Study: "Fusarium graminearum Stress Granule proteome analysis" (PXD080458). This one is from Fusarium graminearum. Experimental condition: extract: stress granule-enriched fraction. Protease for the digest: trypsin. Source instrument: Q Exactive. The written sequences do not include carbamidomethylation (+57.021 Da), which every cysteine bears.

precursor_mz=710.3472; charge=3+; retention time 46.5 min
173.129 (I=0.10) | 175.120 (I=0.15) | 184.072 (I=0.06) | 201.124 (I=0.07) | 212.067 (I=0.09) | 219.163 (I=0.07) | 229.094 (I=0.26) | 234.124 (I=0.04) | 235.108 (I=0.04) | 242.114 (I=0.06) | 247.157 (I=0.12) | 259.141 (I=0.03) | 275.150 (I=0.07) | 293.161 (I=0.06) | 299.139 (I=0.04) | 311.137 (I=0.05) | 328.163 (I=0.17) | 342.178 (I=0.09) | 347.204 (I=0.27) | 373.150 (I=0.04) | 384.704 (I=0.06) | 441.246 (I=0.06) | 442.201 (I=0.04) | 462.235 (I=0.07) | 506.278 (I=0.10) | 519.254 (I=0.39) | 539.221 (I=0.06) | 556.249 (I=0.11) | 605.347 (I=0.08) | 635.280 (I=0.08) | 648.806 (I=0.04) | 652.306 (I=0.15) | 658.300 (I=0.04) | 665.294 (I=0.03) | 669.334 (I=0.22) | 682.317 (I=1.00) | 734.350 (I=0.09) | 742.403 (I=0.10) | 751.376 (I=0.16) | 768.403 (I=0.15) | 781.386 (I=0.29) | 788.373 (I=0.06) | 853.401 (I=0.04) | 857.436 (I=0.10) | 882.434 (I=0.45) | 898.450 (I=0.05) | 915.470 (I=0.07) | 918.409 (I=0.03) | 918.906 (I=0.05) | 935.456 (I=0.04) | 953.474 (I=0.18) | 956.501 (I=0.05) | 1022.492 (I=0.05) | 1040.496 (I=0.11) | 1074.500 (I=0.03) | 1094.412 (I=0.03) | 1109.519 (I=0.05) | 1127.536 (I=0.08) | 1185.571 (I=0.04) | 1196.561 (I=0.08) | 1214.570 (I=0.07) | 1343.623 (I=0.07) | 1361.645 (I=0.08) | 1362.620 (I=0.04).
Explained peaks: 175.120 is y_1, 347.204 is y_3, 462.235 is y_4, 519.254 is y_5, 682.317 is y_6, 781.386 is y_7, 882.434 is y_8, 953.474 is y_9, 1040.496 is y_10, 1127.536 is y_11, 1214.570 is y_12, 1361.645 is y_13, 229.094 is b_2, 328.163 is b_3, 442.201 is b_4, 556.249 is b_5, 669.334 is b_6, 768.403 is b_7, 915.470 is b_8, 259.141 is y_2-NH3, 665.294 is y_6-NH3, 935.456 is y_9-H2O, 1022.492 is y_10-H2O, 1109.519 is y_11-H2O, 1196.561 is y_12-H2O, 1343.623 is y_13-H2O, 212.067 is b_2-NH3, 311.137 is b_3-NH3, 539.221 is b_5-NH3, 652.306 is b_6-NH3, 751.376 is b_7-NH3, 898.450 is b_8-NH3, 173.129 is int. TV-CO, 201.124 is int. TV, 235.108 is int. FS, 342.178 is int. NNI, 441.246 is int. VNNI
Shortlist:
1. NNVNNIVFSSSATVYGDATR [99%]
Mods: none
Formula: C90H141N27O33
Mass error: +0.6 ppm
Share of listed intensity explained: 77%
Backbone bonds with an ion: 17 of 19
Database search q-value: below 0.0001
Taxon: Gibberella zeae
Observed mass: 2128.020 Da